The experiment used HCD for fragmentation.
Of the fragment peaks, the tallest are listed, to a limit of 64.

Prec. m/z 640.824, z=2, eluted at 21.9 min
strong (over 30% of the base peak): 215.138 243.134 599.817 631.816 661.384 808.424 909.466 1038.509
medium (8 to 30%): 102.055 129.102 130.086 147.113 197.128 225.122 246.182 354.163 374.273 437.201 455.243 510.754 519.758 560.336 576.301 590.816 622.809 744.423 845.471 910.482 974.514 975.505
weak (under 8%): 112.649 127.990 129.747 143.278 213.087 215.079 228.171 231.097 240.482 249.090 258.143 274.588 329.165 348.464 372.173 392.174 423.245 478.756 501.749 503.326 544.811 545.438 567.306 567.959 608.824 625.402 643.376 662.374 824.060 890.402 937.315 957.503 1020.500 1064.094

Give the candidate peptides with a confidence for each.
ELETM(+15.99)TGEKVK
Reliability: confident, 99%

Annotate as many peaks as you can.
a1: 102.06
y1-H2O: 129.10
y1-NH3: 130.09
y1: 147.11
int. ET-H2O: 213.09
a2: 215.14
b2-H2O: 225.12
y2-H2O: 228.17
int. ET: 231.10
b2: 243.13
y2: 246.18
int. TM(+15.99): 249.09
int. EK: 258.14
b3-H2O: 354.16
b3: 372.17
y3: 374.27
y8 2+: 455.24
y4: 503.33
y9-H2O 2+: 510.75
y9 2+: 519.76
y5: 560.34
y10-H2O 2+: 567.31
y10 2+: 576.30
prec-CH4SO 2+: 608.82
prec-H2O 2+: 631.82
y6-H2O: 643.38
y6: 661.38
y7-CH4SO: 744.42
y7: 808.42
y8-CH4SO: 845.47
y8: 909.47
y9-CH4SO: 974.51
y9-H2O: 1020.50
y9: 1038.51

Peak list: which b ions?
b2 and b3.

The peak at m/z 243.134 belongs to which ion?
At m/z 243.134 the ion is b2, which denotes the first 2 residues (EL), charge 1+.